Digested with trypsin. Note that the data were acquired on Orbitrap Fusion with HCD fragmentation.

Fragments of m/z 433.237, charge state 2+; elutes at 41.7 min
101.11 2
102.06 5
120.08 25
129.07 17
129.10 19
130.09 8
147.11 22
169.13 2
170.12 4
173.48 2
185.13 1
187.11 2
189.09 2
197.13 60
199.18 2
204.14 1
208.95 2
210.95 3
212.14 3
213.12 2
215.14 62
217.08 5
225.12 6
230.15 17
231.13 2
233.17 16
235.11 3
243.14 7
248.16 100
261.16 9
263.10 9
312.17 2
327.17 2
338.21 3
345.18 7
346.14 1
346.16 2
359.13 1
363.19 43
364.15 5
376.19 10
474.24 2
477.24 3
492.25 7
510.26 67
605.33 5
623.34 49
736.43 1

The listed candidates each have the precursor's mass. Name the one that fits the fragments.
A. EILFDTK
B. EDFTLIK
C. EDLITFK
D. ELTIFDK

A. A count of matched b and y ions gives 8 for A, 2 for B, 2 for C and 5 for D.

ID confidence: confident
Annotation: y1 = 147.11 | y2 = 248.16 | y3 = 363.19 | y4 = 510.26 | y5 = 623.34 | y5^2+ = 312.17 | y6 = 736.43 | b2 = 243.14 | y1-H2O = 129.10 | y1-NH3 = 130.09 | y2-H2O = 230.15 | y2-NH3 = 231.13 | y3-H2O = 345.18 | y3-NH3 = 346.16 | y4-H2O = 492.25 | y5-H2O = 605.33 | b2-H2O = 225.12 | b3-H2O = 338.21 | a1 = 102.06 | a2 = 215.14 | internal DT-CO = 189.09 | internal DT = 217.08 | internal LF-CO = 233.17 | internal FD-CO = 235.11 | internal LF = 261.16 | internal FD = 263.10 | internal FDT-H2O = 346.14 | internal FDT = 364.15 | internal LFD = 376.19 | internal LFDT = 477.24 | K immonium = 101.11 | F immonium = 120.08